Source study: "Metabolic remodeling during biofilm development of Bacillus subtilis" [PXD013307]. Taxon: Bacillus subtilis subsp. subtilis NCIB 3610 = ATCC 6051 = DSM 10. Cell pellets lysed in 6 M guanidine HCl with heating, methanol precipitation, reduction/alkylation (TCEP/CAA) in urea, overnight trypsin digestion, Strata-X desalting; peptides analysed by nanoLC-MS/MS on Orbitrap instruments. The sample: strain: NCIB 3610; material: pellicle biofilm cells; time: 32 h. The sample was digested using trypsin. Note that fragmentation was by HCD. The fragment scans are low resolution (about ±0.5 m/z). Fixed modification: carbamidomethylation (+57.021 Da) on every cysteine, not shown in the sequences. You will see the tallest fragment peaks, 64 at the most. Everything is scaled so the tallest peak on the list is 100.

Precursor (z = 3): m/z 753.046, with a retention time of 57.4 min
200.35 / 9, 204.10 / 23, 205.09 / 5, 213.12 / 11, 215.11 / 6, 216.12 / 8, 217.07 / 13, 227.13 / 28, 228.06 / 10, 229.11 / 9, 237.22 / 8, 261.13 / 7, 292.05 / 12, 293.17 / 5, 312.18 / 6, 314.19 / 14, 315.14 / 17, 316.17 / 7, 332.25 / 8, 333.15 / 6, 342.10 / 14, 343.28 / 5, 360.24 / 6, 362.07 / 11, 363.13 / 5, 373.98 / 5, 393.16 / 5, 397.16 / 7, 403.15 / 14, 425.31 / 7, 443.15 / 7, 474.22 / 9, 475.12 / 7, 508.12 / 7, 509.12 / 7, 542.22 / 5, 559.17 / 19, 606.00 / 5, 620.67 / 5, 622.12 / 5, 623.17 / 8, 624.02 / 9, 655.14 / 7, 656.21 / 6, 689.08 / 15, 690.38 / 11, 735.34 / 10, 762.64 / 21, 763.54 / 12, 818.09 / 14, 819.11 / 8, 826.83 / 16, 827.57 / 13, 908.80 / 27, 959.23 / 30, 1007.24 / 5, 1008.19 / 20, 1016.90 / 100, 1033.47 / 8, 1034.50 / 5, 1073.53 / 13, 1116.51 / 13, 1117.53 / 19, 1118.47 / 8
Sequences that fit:
- LIDTYQFMEPLREFAAQGK | 90%
PTMs: none
Monoisotopic mass: 2256.1249 Da
Explained intensity: 29%
Backbone bonds with an ion: 12 of 18
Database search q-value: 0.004
From protein: Pyridoxal 5'-phosphate synthase subunit PdxT (pdxT, P37528)
Position in protein: 55-73
Observed mass: 2256.116 Da
Order taken from the database: P10-F14, G18-K19
Assignments:
204.10  y2 +GK
332.25  y3 +Q
403.15  y4 +A
474.22  y5 +A
1116.51  y10
559.17  y10++
623.17  y11++ +E
689.08  y12++ +M
762.64  y13++ +F
826.83  y14++ +Q
227.13  b2 +LI
342.10  b3 +D
443.15  b4 +T
315.14  y3-NH3
314.19  a3 or y3-H2O